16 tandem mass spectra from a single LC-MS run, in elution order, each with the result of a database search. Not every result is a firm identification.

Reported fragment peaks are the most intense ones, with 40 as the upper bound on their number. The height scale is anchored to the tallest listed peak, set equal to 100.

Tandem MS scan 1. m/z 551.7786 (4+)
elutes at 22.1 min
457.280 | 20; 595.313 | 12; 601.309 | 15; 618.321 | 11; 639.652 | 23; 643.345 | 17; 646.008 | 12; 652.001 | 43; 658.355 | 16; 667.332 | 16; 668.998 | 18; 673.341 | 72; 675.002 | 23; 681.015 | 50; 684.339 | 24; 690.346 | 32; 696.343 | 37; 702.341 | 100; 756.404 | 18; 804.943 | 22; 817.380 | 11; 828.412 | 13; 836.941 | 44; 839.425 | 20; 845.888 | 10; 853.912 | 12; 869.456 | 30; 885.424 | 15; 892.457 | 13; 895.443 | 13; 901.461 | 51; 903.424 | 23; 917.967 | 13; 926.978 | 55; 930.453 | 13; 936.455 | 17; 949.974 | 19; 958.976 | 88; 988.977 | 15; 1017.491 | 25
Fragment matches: 756.404 is y6, 903.424 is y7 +M[Oxidation], 601.309 is y9++ +LK[Carbamidomethyl], 836.941 is y13++, 901.461 is y14++ +E, 958.976 is y15++ +D, 639.652 is y15+++, 673.341 is y16+++ +T, 702.341 is y17+++ +S, 853.912 is b14++, 839.425 is y7-CH4SO, 885.424 is y7-H2O, 804.943 is y13-CH4SO++, 828.412 is y13-NH3++, 892.457 is y14-H2O++, 926.978 is y15-CH4SO++, 949.974 is y15-H2O++
Candidate: VSTDESDRLLK[Carbamidomethyl]M[Oxidation]EETLHK
Confidence in the match: low, 50%
Other possibilities: VSTDESD[Carbamidomethyl]RLLKM[Oxidation]EETLHK (very low, 15%)

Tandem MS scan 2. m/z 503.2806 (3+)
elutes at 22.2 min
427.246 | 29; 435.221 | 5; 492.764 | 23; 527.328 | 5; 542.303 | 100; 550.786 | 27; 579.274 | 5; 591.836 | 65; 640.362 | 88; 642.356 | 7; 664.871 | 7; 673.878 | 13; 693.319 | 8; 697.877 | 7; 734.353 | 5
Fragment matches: 642.356 is y5, 492.764 is y8++ +GRQ[Deamidated], 542.303 is y9++ +V, 591.836 is y10++ +V, 640.362 is y11++ +P, 427.246 is y11+++, 697.877 is y12++ +D
Candidate: LDPVVGRQ[Deamidated]PQIER
Confidence in the match: medium, 80%
Other possibilities: LDPVVGRQPQ[Deamidated]IER (very low, 15%)

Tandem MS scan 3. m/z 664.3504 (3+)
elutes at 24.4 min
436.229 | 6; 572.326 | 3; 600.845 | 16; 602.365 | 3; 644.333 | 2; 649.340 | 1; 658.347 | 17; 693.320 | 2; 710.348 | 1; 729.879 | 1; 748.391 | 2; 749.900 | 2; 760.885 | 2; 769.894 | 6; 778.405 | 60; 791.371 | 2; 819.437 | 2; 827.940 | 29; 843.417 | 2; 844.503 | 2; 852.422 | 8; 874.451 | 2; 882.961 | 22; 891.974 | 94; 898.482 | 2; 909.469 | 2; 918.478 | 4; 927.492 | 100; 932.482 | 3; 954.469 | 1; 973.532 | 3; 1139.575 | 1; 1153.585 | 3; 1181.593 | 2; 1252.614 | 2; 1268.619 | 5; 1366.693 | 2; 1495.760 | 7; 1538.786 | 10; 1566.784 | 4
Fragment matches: 602.365 is y4, 844.503 is y6 +LE, 973.532 is y7 +E, 600.845 is y9++ +AR, 729.879 is y11++ +EE, 778.405 is y12++ +P, 827.940 is y13++ +V, 891.974 is y14++ +Q, 927.492 is y15++ +A, 436.229 is b4, 791.371 is b7 +PEE, 852.422 is b14++, 1538.786 is y12-NH3, 769.894 is y12-NH3++, 819.437 is y13-NH3++, 882.961 is y14-H2O++, 918.478 is y15-H2O++, 843.417 is b14-H2O++, 658.347 is parent-H2O+++
Candidate: HAQVPEEARELEK[Carbamidomethyl]ELR
Confidence in the match: low, 55%
Other possibilities: HAQVPEEARELEKE[Carbamidomethyl]LR (very low, 15%)

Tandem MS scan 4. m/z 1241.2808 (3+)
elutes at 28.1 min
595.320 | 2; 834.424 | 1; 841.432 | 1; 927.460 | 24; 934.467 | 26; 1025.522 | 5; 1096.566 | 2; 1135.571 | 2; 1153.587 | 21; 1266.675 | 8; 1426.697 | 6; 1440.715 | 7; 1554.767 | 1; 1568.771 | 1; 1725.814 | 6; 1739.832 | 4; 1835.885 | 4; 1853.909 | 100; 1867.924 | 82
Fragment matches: 1739.832 is y16, 1426.697 is y27++, 1853.909 is b18, 927.460 is b18++, 1835.885 is b18-H2O
Candidate: LEPLMNGGGQERGLRSGTGATQQIVGFGAAC[Carbamidomethyl]ELAM[Oxidation]K at M+1
Confidence in the match: very low, 30%
Other possibilities: LEPLMN[Deamidated]GGGQERGLRSGTGATQQIVGFGAAC[Carbamidomethyl]ELAM[Oxidation]K (very low, 25%)

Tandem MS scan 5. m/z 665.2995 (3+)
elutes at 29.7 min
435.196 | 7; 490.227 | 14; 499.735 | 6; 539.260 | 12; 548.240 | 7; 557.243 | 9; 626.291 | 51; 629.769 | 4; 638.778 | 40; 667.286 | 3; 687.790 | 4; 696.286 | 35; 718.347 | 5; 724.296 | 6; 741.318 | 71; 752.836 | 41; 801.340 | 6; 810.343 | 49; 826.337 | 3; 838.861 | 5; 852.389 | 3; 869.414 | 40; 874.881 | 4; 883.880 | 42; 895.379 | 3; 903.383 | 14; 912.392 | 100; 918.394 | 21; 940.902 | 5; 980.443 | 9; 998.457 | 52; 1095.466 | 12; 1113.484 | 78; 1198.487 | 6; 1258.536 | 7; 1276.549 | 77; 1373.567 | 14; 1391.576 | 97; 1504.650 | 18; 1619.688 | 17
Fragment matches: 539.260 is y4, 626.291 is y5 +S, 741.318 is y6 +D, 869.414 is y7 +K, 998.457 is y8 +E, 499.735 is y8++, 1113.484 is y9 +D, 557.243 is y9++, 1276.549 is y10 +Y, 638.778 is y10++, 1391.576 is y11 +D, 696.286 is y11++, 1504.650 is y12 +L, 752.836 is y12++, 1619.688 is y13 +D, 810.343 is y13++, 883.880 is y14++ +F, 912.392 is y15++ +G, 490.227 is b4, 718.347 is b6 +LD, 435.196 is y3-NH3, 724.296 is y6-NH3, 852.389 is y7-NH3, 980.443 is y8-H2O, 1095.466 is y9-H2O, 548.240 is y9-H2O++, 1258.536 is y10-H2O, 629.769 is y10-H2O++, 1373.567 is y11-H2O, 801.340 is y13-H2O++, 874.881 is y14-H2O++, 903.383 is y15-H2O++
Candidate: [Carbamidomethyl]-IGFDLDYDEKDSSYNR
Confidence in the match: medium, 65%
Other possibilities: n/a

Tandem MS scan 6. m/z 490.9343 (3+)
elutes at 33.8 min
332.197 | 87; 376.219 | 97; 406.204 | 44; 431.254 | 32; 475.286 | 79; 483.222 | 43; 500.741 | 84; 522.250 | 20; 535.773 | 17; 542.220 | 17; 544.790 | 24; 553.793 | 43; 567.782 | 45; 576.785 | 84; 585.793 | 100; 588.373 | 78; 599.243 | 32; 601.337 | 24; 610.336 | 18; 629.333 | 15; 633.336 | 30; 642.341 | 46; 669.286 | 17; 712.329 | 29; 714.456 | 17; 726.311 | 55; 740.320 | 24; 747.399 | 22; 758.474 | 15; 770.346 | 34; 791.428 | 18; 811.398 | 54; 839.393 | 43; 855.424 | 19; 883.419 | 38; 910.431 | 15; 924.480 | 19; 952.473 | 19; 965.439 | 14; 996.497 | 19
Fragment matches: 376.219 is y4, 475.286 is y5 +V, 588.373 is y6 +L, 758.474 is y8 +GL, 770.346 is b7, 883.419 is b8 +L, 996.497 is b9 +L, 855.424 is a8
Candidate: VITLDM[Oxidation]GLLVAGTK + an aluminium ion in place of three protons (+23.958 Da) (site open)
Confidence in the match: low, 40%
Other possibilities: n/a

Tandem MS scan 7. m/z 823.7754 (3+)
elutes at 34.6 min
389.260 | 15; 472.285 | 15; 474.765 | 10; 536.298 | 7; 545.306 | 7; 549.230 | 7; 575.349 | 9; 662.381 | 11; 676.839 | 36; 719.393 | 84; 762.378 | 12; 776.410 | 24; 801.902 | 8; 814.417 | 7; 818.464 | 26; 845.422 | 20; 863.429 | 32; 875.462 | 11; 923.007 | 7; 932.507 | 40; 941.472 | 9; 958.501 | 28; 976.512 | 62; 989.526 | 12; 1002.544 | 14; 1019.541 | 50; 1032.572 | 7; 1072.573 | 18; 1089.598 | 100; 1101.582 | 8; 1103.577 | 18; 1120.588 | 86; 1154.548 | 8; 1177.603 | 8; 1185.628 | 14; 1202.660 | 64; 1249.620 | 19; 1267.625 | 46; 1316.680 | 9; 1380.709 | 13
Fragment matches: 719.393 is y7, 818.464 is y8 +V, 932.507 is y9 +N, 1019.541 is y10 +S, 1120.588 is y11 +T, 1267.625 is y12 +M[Oxidation], 1380.709 is y13 +I, 762.378 is b6, 863.429 is b7 +T, 976.512 is b8 +L, 1089.598 is b9 +L, 545.306 is b9++, 1249.620 is y12-H2O, 845.422 is b7-H2O, 958.501 is b8-H2O, 1072.573 is b9-NH3, 536.298 is b9-H2O++
Candidate: TVDFK[Carbamidomethyl]NTLLIM[Oxidation]TSNVGSSVIEK
Confidence in the match: very low, 25%
Other possibilities: TVD[Carbamidomethyl]FKNTLLIM[Oxidation]TSNVGSSVIEK (very low, 10%)

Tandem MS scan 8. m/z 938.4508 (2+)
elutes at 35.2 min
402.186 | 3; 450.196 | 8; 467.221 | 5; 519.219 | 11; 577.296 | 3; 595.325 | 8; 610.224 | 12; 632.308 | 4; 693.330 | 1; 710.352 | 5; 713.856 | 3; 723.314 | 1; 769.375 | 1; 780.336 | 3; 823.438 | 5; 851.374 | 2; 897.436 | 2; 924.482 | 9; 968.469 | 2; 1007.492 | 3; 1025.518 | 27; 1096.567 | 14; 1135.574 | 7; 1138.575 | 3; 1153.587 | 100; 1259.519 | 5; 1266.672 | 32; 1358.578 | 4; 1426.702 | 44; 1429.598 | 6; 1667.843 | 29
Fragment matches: 595.325 is y4, 710.352 is y5 +D, 823.438 is y6 +L, 924.482 is y7 +T, 1025.518 is y8 +T, 1096.567 is y9 +A, 1153.587 is y10 +G, 577.296 is y10++, 1266.672 is y11 +I, 1426.702 is y12 +C[Carbamidomethyl], 713.856 is y12++, 1667.843 is y14 +LQ, 450.196 is b4, 610.224 is b5 +C[Carbamidomethyl], 723.314 is b6 +I, 780.336 is b7 +G, 851.374 is b8 +A, 693.330 is y5-NH3, 1135.574 is y10-H2O, 769.375 is y13-NH3++
Candidate: GELQC[Carbamidomethyl]IGATTLDEYRK with a sodium ion in place of a proton (+21.982 Da); the site is not settled
Confidence in the match: low, 45%
Other possibilities: GELQC[Carbamidomethyl]IGATTIDEYRK with a sodium ion in place of a proton (+21.982 Da) (unlocalised) (low, 45%)

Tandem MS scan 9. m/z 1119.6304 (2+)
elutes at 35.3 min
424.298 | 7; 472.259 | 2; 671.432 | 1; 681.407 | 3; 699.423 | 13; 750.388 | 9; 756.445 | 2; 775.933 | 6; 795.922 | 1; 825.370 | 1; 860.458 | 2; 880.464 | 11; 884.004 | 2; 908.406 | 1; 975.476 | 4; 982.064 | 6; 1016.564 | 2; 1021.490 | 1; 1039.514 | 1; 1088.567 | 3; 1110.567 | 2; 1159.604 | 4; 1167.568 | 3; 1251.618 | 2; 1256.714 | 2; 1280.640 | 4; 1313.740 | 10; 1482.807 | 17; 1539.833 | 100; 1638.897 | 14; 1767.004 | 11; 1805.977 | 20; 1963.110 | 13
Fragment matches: 1016.564 is y8, 1313.740 is y11 +PTV, 1539.833 is y13 +PE, 1638.897 is y14 +V, 1767.004 is y15 +K, 884.004 is y15++, 1963.110 is y17 +PV, 982.064 is y17++, 472.259 is b4, 699.423 is b6 +KV, 681.407 is b6-H2O, 860.458 is b15-H2O++, 671.432 is a6
Candidate: FQPVKVPEPTVD[Carbamidomethyl]ETIQILK
Confidence in the match: very low, 15%
Other possibilities: FQPVKVPEPTVDE[Carbamidomethyl]TIQILK (very low, 15%)

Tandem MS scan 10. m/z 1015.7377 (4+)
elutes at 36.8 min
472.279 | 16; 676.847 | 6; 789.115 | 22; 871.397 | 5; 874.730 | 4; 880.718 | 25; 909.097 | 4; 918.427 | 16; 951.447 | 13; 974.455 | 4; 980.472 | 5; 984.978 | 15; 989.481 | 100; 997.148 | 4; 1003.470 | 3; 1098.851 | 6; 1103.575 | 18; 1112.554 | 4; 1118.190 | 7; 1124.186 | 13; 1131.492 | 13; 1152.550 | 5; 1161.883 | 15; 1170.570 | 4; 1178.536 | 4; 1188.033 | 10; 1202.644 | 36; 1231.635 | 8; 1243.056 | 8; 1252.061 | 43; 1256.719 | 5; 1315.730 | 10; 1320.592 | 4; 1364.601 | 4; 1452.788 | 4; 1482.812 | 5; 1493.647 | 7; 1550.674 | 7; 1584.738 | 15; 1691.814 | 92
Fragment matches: no assignments
Candidate: no confident match

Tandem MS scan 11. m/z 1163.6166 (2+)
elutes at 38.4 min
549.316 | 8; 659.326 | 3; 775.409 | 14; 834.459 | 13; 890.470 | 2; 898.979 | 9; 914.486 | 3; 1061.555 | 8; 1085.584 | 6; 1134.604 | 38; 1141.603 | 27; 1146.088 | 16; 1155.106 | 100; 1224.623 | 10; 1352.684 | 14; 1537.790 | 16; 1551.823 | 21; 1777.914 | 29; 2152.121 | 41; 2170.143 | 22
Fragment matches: 549.316 is y4, 775.409 is y6 +PE, 834.459 is y12++, 898.979 is y13++ +E, 659.326 is b6, 1085.584 is b9 +LK[Carbamidomethyl]Q, 1551.823 is b12 +YFR, 1777.914 is b14 +PE, 2152.121 is b17 +FLN, 914.486 is y7-NH3, 1061.555 is y8-NH3, 1224.623 is y9-NH3, 1352.684 is y10-NH3, 1537.790 is y11-NH3, 890.470 is y13-NH3++, 1155.106 is parent-NH3++
Candidate: SLVTEELK[Carbamidomethyl]QYFRPEFLNR
Confidence in the match: low, 40%
Other possibilities: n/a

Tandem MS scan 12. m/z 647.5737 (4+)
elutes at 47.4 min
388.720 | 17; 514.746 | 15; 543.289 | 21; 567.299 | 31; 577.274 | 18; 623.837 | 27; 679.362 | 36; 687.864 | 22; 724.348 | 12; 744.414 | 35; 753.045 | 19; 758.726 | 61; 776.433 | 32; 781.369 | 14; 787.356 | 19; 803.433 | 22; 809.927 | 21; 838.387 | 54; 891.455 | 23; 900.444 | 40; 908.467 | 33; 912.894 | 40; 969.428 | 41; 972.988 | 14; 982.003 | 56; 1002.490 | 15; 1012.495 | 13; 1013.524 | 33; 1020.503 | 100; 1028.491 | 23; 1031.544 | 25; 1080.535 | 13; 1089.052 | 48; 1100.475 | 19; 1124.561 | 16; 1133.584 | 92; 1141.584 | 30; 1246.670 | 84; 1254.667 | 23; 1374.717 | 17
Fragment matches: 776.433 is y7, 388.720 is y7++, 891.455 is y8 +D, 1020.503 is y9 +E, 1133.584 is y10 +L, 567.299 is y10++, 1246.670 is y11 +I, 623.837 is y11++, 1374.717 is y12 +Q, 687.864 is y12++, 744.414 is y13++ +L, 809.927 is y14++ +M, 577.274 is b5, 724.348 is b6 +F, 838.387 is b7 +N, 969.428 is b8 +M, 1100.475 is b9 +M, 1002.490 is y9-H2O, 679.362 is y12-NH3++
Candidate: AH[Carbamidomethyl]PDVFNMMLQILEDGRLTDSK
Confidence in the match: very low, 35%
Other possibilities: AHPD[Carbamidomethyl]VFNMMLQILEDGRLTDSK (very low, 30%)

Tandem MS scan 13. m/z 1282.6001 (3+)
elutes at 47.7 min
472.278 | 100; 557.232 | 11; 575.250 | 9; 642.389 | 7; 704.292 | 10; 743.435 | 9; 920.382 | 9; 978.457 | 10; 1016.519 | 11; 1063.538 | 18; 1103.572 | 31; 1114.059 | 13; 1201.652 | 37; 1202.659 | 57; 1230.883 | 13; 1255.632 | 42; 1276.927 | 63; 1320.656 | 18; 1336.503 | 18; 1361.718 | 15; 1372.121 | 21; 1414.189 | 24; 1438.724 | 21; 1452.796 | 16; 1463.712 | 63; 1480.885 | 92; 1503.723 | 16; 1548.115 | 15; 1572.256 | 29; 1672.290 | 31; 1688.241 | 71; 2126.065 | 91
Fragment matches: 472.278 is y4, 642.389 is y6 +GI, 743.435 is y7 +T, 1103.572 is y10 +SSW, 1202.659 is y11 +V, 1452.796 is y13 +HI, 2126.065 is y19, 1063.538 is y19++, 1255.632 is y23++, 1463.712 is y27++, 575.250 is b5, 704.292 is b6 +E, 920.382 is b8 +SE, 1336.503 is b12, 1372.121 is b25++, 557.232 is b5-H2O, 1276.927 is parent-NH3+++
Candidate: EMS[Formyl]KAESETGEEGPMVTESDIQHIVSSWTGIPVEK
Confidence in the match: very low, 20%
Other possibilities: [Formyl]-EMSKAESETGEEGPMVTESDIQHIVSSWTGIPVEK (very low, 15%)

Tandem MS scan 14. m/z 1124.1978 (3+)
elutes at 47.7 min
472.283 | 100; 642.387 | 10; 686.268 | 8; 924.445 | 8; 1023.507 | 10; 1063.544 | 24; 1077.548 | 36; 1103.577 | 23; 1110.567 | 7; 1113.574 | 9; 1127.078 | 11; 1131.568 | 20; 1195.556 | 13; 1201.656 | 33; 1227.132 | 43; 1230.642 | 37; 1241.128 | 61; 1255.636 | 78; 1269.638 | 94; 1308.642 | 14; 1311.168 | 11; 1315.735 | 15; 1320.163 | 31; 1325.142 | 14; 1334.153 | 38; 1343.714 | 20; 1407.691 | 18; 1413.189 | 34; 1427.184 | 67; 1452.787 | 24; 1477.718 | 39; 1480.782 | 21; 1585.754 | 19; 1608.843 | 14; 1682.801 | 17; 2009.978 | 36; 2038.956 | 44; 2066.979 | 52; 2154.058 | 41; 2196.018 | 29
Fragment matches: 472.283 is y4, 642.387 is y6 +GI, 1131.568 is y10, 1230.642 is y11 +V, 1343.714 is y12 +I, 1480.782 is y13 +H, 1608.843 is y14 +Q, 2154.058 is y19, 1077.548 is y19++, 1127.078 is y20++ +V, 1241.128 is y22++ +PM, 1269.638 is y23++ +G, 1334.153 is y24++ +E, 1427.184 is y26++ +GE, 1477.718 is y27++ +T, 1585.754 is y29++ +SE, 1113.574 is y10-H2O, 1325.142 is y24-H2O++, 686.268 is b7-H2O
Candidate: AESETGEEGPMVTESDIQHIVS[Formyl]SWTGIPVEK
Confidence in the match: very low, 30%
Other possibilities: AESETGEEGPMVTESDIQHIVSS[Formyl]WTGIPVEK (very low, 30%); AESETGEEGPMVTESDIQHIVSSWT[Formyl]GIPVEK (very low, 25%)
From protein: Chaperone protein ClpC1, chloroplastic (CLPC1, Q9FI56)
Position in protein: 560-590
Organism: Arabidopsis thaliana

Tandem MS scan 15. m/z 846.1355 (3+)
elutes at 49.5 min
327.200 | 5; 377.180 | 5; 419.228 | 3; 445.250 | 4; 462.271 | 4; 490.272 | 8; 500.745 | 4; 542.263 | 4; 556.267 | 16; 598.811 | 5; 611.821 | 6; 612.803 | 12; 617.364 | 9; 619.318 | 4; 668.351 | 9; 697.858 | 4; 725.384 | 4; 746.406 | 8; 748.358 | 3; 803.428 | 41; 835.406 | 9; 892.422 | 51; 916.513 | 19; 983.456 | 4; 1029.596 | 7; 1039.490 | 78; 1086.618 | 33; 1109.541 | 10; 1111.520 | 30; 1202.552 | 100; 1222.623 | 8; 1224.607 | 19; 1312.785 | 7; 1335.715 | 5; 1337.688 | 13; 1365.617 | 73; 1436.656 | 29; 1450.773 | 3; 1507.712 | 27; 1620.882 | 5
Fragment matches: 617.364 is y7, 746.406 is y8 +E, 803.428 is y9 +G, 916.513 is y10 +I, 1029.596 is y11 +L, 1086.618 is y12 +G, 1312.785 is y14 +LL, 668.351 is b6, 983.456 is b9 +GT[Formyl]E, 1111.520 is b10 +Q, 556.267 is b10++, 1224.607 is b11 +I, 612.803 is b11++, 1337.688 is b12 +L, 1450.773 is b13 +L, 1620.882 is b15 +GL
Candidate: LGHNFVGT[Formyl]EQILLGLIGEGTGIAAK
Confidence in the match: fairly high, 85%
Other possibilities: n/a
Precursor mass error: +5.9 ppm
Matched intensity: 34%
Bond coverage: 11 of 24

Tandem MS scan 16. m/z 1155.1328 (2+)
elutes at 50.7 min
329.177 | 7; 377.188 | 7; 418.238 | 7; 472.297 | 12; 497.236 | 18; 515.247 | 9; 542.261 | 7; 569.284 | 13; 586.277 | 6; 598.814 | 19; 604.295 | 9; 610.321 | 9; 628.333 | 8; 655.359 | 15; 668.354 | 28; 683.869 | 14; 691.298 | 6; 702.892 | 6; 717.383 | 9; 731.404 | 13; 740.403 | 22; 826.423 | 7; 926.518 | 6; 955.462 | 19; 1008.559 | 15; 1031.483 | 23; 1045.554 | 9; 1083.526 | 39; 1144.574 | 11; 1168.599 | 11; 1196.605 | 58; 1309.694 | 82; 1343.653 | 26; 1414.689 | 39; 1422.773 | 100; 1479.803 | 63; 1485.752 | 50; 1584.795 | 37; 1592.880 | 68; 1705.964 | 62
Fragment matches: 418.238 is y5, 604.295 is y7 +GE, 717.383 is y8 +I, 569.284 is b5, 668.354 is b6 +V, 826.423 is b8 +GT, 955.462 is b9 +E, 1083.526 is b10 +Q, 1196.605 is b11 +I, 598.814 is b11++, 1309.694 is b12 +L, 655.359 is b12++, 1422.773 is b13 +L, 1479.803 is b14 +G, 740.403 is b14++, 1592.880 is b15 +L, 1705.964 is b16 +I, 586.277 is y7-H2O, 702.892 is b13-H2O++, 731.404 is b14-H2O++, 1045.554 is b21-NH3++
Candidate: LGHNFVGTEQILLGLIGEGTGIA
Confidence in the match: high, 99%
Other possibilities: n/a
Precursor mass error: +3.6 ppm
Matched intensity: 68%
Bond coverage: 12 of 22
Termini: one end was not made by the enzyme

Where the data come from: Biological source: Arabidopsis thaliana. In vivo substrate trapping of the chloroplast chaperone CLPC1 in Arabidopsis thaliana. Rosette leaf extracts from plants expressing STREPII-tagged CLPC1 wild type or a Walker B trap mutant were affinity purified and analysed by gel-slice LC-MS/MS to find enriched interactors. Sample conditions: material: rosette leaf, StrepTactin affinity eluate. Peptides were generated by digestion with trypsin. Spectrometer: Q Exactive.